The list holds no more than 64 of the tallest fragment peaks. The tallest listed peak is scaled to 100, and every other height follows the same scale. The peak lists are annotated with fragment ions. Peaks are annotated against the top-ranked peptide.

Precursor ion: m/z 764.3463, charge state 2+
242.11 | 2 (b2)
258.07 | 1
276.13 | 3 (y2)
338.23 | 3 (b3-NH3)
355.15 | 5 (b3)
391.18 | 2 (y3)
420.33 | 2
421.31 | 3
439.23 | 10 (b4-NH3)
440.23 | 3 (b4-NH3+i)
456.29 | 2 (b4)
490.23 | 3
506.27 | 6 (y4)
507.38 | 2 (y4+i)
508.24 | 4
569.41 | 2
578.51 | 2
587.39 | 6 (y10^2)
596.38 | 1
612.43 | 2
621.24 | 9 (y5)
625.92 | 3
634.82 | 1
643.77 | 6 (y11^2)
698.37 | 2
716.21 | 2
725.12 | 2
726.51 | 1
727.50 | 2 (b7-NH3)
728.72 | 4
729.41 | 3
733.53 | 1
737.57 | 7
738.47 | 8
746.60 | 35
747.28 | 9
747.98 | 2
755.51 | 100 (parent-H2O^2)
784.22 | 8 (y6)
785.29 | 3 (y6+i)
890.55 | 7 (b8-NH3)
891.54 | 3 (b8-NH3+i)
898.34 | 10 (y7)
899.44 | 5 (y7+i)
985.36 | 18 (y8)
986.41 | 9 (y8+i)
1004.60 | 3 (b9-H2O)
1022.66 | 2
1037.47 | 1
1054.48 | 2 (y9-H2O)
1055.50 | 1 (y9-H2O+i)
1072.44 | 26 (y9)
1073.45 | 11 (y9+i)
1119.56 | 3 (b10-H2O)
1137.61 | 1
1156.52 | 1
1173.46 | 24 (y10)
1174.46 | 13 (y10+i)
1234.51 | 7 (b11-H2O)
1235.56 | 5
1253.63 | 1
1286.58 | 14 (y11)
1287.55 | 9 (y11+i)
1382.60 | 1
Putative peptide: QLLTSSNYDDDEK
Confidence: very strong, 99%
Precursor mass error: +2.9 ppm
Intensity explained: 75%
Bond coverage: 10 of 12
Neutral mass: 1526.678 Da
Termini: one end was not made by the enzyme
Order not shown by the fragments: Q1-L2, E12-K13

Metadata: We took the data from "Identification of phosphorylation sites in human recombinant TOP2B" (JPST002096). Sample: Homo sapiens. Sample details: strain: HEK293 (protein source); material: recombinant deubiquitinated TOP2B protein, gel band; treatment: none (ERK storage buffer); method: nano C18 LC-MS/MS, LTQ-Orbitrap Velos Pro, CID top-10. For digestion, trypsin was used. Peptides were fragmented with CID. Fragment tolerance: 0.5 m/z.